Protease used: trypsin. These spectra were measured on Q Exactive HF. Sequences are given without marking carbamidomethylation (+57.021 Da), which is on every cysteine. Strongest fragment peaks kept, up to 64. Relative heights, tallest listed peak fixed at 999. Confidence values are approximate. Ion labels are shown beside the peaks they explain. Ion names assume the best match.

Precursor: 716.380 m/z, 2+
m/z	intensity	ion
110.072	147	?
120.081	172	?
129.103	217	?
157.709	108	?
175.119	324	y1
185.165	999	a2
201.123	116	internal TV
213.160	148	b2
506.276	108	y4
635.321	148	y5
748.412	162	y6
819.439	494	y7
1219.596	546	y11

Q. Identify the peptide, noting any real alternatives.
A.
* IVGDDIAIETVMR 0.99

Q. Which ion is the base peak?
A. What appears at m/z 185.165 is a2, namely the first 2 residues (IV), charge 1+, minus CO.